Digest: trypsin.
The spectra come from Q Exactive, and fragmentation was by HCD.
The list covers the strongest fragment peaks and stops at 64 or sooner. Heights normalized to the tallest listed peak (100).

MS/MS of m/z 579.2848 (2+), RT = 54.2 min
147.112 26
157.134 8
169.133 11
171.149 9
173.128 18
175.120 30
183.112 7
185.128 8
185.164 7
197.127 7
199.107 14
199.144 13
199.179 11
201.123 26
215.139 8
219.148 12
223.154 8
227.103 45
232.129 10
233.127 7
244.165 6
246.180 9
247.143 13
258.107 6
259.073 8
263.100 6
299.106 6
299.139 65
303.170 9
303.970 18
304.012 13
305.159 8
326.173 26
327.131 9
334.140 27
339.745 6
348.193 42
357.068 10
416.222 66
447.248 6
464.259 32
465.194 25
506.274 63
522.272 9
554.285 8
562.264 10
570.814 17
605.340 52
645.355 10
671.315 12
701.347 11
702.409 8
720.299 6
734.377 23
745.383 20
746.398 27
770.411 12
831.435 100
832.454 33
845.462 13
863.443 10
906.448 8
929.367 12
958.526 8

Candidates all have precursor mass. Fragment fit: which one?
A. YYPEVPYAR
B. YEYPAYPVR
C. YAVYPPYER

Choice A (YYPEVPYAR). Matches among the b and y ions: 8 for A, 3 for B and 1 for C.

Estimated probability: 0.99
Peak annotations: {"831.435": "y_7", "416.222": "y_7^2+", "299.139": "a_2", "506.274": "y_4", "605.340": "y_5", "175.120": "y_1", "326.173": "int. PEV", "734.377": "y_6", "327.131": "b_2", "303.170": "y_5^2+"}